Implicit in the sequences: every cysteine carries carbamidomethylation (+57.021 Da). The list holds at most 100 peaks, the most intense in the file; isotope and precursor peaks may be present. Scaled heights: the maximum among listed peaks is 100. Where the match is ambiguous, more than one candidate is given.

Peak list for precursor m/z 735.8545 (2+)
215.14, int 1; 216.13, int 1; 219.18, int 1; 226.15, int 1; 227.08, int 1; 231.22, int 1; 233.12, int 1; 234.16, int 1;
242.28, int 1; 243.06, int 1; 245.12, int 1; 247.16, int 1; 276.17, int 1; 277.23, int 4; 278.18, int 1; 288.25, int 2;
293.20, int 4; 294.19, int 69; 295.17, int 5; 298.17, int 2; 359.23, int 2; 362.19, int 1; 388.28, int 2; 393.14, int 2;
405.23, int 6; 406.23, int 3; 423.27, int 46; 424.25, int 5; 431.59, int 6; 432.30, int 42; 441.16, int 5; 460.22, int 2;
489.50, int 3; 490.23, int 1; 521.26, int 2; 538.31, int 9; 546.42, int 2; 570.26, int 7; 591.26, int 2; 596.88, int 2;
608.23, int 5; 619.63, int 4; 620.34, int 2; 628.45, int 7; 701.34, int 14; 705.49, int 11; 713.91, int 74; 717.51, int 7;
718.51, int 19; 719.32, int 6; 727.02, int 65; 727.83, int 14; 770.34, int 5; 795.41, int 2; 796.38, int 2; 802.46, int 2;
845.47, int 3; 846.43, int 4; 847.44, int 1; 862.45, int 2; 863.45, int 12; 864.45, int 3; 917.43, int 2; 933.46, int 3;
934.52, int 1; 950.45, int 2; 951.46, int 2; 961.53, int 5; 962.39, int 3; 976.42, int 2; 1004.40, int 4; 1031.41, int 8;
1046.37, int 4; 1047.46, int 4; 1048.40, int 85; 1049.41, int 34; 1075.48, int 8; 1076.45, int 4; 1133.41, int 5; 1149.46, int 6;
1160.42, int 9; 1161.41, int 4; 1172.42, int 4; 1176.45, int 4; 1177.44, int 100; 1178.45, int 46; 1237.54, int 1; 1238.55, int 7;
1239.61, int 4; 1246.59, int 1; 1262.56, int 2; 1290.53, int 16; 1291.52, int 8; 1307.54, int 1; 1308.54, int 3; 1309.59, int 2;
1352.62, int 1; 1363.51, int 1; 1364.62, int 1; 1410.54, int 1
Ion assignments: 294.19: y2 | 423.27: y3 | 538.31: y4 | 701.34: y5 | 863.45: y6 | 432.30: y6 2+ | 628.45: y9 2+ | 608.23: b5 | 770.34: b6 | 933.46: b7 | 1048.40: b8 | 1177.44: b9 | 1290.53: b10 | 277.23: y2-NH3 | 405.23: y3-H2O | 521.26: y4-NH3 | 845.47: y6-H2O | 846.43: y6-NH3 | 961.53: y7-NH3 | 1075.48: y8-NH3 | 1238.55: y9-NH3 | 591.26: b5-NH3 | 1031.41: b8-NH3 | 1160.42: b9-NH3 | 1149.46: a9 | 727.02: parent-H2O 2+ | 424.25: y3 isotope | 847.44: y6-NH3 isotope | 864.45: y6 isotope | 934.52: b7 isotope | 962.39: y7-NH3 isotope | 1049.41: b8 isotope | 1076.45: y8-NH3 isotope | 1161.41: b9-NH3 isotope | 1178.45: b9 isotope | 1239.61: y9-NH3 isotope | 1291.52: b10 isotope
Top hit: TNYNDR[+6.0201]YDEIR[+6.0201], probability 99%
Chemical formula: C49[13C]12H91N19O23
Theoretical neutral mass: 1469.6938 Da
Precursor mass error: +0.5 ppm
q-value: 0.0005
Precursor neutral mass: 1469.694 Da
Order not fixed by the main ion series: T1-N2, Y3-D5

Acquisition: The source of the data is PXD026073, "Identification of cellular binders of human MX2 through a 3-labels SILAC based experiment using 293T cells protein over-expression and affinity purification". Sample species: Homo sapiens. Recorded for this sample: strain: 293T; material: cell lysate; extract: streptavidin affinity purification. Digestion of the proteins employed trypsin. Which instrument? LTQ Orbitrap Velos. Low-resolution MS/MS; allow 0.5 m/z on fragment masses.